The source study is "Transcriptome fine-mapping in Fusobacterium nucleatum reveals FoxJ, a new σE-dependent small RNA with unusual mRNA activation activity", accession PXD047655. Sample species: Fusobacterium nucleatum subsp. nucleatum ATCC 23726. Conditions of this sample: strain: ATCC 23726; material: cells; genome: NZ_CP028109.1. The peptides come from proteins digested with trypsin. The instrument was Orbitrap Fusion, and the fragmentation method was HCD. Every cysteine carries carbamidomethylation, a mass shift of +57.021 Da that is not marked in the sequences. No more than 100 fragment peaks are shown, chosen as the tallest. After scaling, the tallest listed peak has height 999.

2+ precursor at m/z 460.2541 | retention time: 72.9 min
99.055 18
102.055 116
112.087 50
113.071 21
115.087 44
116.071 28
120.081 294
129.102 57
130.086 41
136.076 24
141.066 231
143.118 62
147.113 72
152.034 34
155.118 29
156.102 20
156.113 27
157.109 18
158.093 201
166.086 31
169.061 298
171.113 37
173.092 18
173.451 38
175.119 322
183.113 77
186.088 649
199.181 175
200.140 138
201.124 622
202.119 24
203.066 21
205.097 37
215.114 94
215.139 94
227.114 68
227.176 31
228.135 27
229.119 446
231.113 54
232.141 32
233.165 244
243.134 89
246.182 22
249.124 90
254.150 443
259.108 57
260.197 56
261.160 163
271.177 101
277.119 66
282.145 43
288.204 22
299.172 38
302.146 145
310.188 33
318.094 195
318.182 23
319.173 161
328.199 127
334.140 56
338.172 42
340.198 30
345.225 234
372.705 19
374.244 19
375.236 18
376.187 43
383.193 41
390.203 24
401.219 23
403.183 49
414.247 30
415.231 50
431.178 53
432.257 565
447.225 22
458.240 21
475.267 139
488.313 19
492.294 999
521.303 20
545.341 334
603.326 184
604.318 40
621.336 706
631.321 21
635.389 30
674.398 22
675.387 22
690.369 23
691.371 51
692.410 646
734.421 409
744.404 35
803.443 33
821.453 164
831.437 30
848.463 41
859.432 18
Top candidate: ANIEFGLR [secure, 99%]
PTMs: none
Calculated monoisotopic mass: 918.4923 Da
Error: +1.4 ppm
Cleavages seen: 7 of 7
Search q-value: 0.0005
Protein match: UTP--glucose-1-phosphate uridylyltransferase (galU, D5REW6)
Position in protein: 274-281
Order taken from the database: none
Identified fragments:
m/z 492.294: y(4)
m/z 621.336: y(5)
m/z 186.088: b(2)
m/z 734.421: y(6)
m/z 175.119: y(1)
m/z 169.061: b(2)-NH3
m/z 120.081: imm. F
m/z 345.225: y(3)
m/z 158.093: a(2)
m/z 603.326: y(5)-H2O
m/z 475.267: y(4)-NH3
m/z 200.140: NI-CO internal
m/z 328.199: y(3)-NH3
m/z 102.055: imm. E
m/z 271.177: a(3)
m/z 215.139: IE-CO internal
m/z 249.124: EF-CO internal
m/z 243.134: IE internal
m/z 277.119: EF internal
m/z 143.118: GL-CO internal
m/z 259.108: EF-H2O internal
m/z 334.140: EFG internal
m/z 112.087: imm. R-NH3
m/z 282.145: b(3)-NH3
m/z 848.463: y(7)
m/z 299.172: b(3)
m/z 205.097: FG internal
m/z 171.113: GL internal
m/z 831.437: y(7)-NH3
m/z 228.135: NI internal
m/z 390.203: IEF internal
m/z 318.182: FGL internal
m/z 288.204: y(2)
m/z 447.225: IEFG internal
m/z 157.109: y(1)-H2O